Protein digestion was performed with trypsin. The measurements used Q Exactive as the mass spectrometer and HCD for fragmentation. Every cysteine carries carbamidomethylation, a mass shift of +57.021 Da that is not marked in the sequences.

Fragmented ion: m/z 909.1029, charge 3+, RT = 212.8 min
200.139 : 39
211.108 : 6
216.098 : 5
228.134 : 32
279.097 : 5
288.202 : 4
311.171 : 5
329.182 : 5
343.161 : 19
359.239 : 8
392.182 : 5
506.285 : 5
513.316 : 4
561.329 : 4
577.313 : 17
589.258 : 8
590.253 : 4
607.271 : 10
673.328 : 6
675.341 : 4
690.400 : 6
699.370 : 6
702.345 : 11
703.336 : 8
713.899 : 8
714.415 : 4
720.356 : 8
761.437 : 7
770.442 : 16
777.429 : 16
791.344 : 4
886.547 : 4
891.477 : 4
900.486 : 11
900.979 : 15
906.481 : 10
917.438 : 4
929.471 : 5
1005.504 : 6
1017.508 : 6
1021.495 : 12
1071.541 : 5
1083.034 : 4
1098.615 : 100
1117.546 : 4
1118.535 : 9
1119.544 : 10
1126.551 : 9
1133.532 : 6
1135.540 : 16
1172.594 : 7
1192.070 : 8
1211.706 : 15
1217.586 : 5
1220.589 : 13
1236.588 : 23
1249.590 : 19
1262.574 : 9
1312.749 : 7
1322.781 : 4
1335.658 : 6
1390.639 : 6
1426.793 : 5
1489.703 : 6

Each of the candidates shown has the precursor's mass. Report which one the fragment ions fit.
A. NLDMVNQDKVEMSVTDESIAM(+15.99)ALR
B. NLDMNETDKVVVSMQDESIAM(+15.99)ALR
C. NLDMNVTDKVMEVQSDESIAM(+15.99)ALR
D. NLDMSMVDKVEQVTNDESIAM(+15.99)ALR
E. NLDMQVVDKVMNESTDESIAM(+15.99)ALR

D = NLDMSMVDKVEQVTNDESIAM(+15.99)ALR.

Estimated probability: 99%
Fragment matches: 200.14 a2, 211.11 b2-NH3, 216.10 int TN, 228.13 b2, 288.20 y2, 311.17 int QVT-H2O, 329.18 int QVT, 343.16 b3, 359.24 y3, 513.32 y5-CH4SO, 577.31 y5, 690.40 y6, 777.43 y7, 791.34 b7, 906.48 y8, 1017.51 y18++, 1021.50 y9, 1071.54 y10-CH4SO, 1083.03 y19++, 1126.55 y20++, 1133.53 b10, 1135.54 y10, 1172.59 y11-CH4SO, 1192.07 y21++, 1217.59 y22-CH4SO++, 1236.59 y11, 1249.59 y22++, 1262.57 b11, 1335.66 y12, 1390.64 b12, 1489.70 b13